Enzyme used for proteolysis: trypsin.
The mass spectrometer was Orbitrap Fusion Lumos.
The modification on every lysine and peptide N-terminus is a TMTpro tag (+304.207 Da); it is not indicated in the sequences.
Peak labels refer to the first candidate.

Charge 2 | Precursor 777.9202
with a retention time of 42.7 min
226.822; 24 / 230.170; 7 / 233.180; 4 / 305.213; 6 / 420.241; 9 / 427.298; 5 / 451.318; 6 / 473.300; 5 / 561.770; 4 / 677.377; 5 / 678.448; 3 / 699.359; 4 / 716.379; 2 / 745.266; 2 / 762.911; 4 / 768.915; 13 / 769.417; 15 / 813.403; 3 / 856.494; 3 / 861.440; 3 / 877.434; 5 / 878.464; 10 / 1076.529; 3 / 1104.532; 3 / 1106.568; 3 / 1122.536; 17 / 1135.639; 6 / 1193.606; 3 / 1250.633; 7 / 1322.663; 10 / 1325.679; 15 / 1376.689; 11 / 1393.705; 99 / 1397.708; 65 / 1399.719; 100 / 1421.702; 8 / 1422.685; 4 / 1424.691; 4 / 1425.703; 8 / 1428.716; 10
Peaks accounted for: 451.318 y1 +K, 856.494 y5, 1106.568 y7 +VE(+21.98), 1193.606 y8 +S, 699.359 b4, 813.403 b5 +N, 1104.532 b8 +GAY, 1076.529 a8, 768.915 precursor-H2O++, 769.417 precursor-NH3++, 305.213 tag ion
Top hit: GSVENGAYK with a sodium ion in place of a proton (+21.982 Da) (unlocalised), 40%
Precursor neutral mass: 1553.826 Da